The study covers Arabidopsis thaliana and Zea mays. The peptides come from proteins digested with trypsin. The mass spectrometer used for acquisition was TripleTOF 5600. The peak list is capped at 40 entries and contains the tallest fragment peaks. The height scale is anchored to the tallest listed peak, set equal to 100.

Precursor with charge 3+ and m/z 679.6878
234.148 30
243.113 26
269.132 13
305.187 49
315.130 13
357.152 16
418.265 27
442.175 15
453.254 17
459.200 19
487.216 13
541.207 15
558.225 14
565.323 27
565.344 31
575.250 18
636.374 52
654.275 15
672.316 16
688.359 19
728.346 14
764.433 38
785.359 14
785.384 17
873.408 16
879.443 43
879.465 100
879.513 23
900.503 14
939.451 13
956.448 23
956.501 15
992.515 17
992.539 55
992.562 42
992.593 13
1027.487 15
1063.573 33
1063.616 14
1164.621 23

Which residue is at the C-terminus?
Lysine, i.e. K.

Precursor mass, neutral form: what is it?
Using (m/z − 1.00728) × 3, the mass is 2036.042 Da.

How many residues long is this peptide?
Residue count: 21.

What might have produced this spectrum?
NGANFALGGATALDQAFLASK (confident)

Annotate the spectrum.
234.148 is y2, 243.113 is b3, 305.187 is y3, 315.130 is internal-DQA, 357.152 is b4, 418.265 is y4, 558.225 is b6-NH3, 565.344 is y5, 575.250 is b6, 636.374 is y6, 688.359 is b7, 728.346 is b8-NH3, 764.433 is y7, 785.359 is b9-NH3, 873.408 is b10, 879.465 is y8, 956.448 is b11-H2O, 992.539 is y9, 1027.487 is b12-H2O, 1063.573 is y10, 1164.621 is y11

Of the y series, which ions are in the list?
y2, y3, y4, y5, y6, y7, y8, y9, y10 and y11.

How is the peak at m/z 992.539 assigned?
m/z: 992.539 | Ion: y9 | Description: the last 9 residues (LDQAFLASK), charge 1+

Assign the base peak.
m/z 879.465 is identified as y8, representing the last 8 residues (DQAFLASK), charge 1+.

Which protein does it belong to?
GDSL esterase/lipase (Zm00014a_040838, A0A317YJL5, Zea mays), residues 118 to 138; number of other genes with the same peptide: 1.